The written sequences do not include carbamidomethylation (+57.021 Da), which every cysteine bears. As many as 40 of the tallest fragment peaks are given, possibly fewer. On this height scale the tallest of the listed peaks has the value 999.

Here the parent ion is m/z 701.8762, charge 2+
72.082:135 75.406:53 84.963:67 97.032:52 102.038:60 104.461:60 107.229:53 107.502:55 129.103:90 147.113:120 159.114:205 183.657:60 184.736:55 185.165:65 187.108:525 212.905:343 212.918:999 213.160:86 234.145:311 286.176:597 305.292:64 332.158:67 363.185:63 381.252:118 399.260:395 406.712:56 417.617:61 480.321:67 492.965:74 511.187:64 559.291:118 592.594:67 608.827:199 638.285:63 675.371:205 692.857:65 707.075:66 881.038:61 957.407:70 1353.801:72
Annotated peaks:
147.113: y1
234.145: y2
363.185: y3
675.371: y6
559.291: y10 2+
608.827: y11 2+
187.108: b2
286.176: b3
399.260: b4
129.103: y1-H2O
381.252: b4-H2O
480.321: b5-H2O
159.114: a2
185.165: int VL-CO
213.160: int VL
72.082: imm. V
Peptide candidates:
* SVVLVDDPSKESK (prob. 99%)
Modified residues: none; Formula: C60H103N15O23; Calculated mass: 1401.7351 Da; Cleavages seen: 7 of 12; Protein match: asparagine--tRNA ligase (CNAG_02418, J9VPU9); Protein positions: 151-163; Precursor neutral mass: 1401.738 Da

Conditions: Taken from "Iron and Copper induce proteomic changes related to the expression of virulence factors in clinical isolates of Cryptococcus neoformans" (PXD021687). This sample is of Cryptococcus neoformans VNI origin. The study asks how combined iron and copper exposure changes the cytoplasmic proteome of two clinical isolates of Cryptococcus neoformans var. grubii VNI with high and low pathogenicity. Each isolate was grown in minimal medium with or without 50 µM iron plus 500 µM copper, in four biological replicates, and the conditions were compared by label-free quantitative proteomics. The sample: strain: clinical isolate 2807 (VNI); material: cytoplasmic protein extract of yeast cells; medium: minimal medium. Digestion enzyme: trypsin. The experiment used Q Exactive HF as its mass spectrometer.